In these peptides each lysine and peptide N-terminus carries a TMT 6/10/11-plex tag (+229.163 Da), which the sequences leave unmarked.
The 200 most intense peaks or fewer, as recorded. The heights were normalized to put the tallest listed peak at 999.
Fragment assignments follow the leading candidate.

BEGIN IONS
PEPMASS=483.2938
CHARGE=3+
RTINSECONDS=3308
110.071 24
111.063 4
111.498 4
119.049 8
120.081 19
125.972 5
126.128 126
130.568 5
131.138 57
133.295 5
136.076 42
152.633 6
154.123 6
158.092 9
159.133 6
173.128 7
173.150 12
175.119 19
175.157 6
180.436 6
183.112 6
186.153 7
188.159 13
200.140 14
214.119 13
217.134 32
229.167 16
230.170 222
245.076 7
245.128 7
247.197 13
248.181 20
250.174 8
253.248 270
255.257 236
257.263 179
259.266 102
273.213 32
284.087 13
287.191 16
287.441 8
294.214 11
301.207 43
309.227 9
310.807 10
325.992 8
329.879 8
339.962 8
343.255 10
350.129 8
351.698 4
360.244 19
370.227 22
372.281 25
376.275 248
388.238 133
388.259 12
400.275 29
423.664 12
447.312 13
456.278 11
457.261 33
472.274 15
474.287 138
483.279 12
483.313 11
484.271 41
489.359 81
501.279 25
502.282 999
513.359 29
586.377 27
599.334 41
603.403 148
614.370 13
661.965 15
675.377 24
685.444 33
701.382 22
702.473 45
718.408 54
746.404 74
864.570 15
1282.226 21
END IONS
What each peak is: 120.081 [immonium F], 126.128 [tag reporter], 131.138 [tag reporter], 214.119 [VN internal], 217.134 [PF-CO internal], 230.170 [cleaved tag], 245.128 [PF internal], 273.213 [a(1)+], 301.207 [b(1)+], 360.244 [a(2)+], 370.227 [b(2)-H2O+], 376.275 [y(1)+], 388.238 [b(2)+], 474.287 [a(3)+], 489.359 [y(2)+], 502.282 [b(3)+], 586.377 [y(3)-NH3+], 599.334 [b(4)+], 603.403 [y(3)+], 685.444 [y(4)-NH3+], 702.473 [y(4)+], 718.408 [a(5)+], 746.404 [b(5)+]
Match: ASNPFVNLK (prob. 0.99)
Molecular formula: C61[13C]8H112N14[15N]2O17
Explained intensity: 63%
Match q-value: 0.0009
Neutral mass: 1446.860 Da

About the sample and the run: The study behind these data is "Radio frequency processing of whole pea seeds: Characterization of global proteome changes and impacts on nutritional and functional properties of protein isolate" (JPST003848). The sample was taken from Lathyrus oleraceus subsp. oleraceus. Protein isolate from pea seeds, TMT labelling, fractionation into 8 fractions per plex, LC-MS/MS on Q Exactive. Experimental condition: material: seed protein isolate. Digestion protease: trypsin. Instrument | Q Exactive.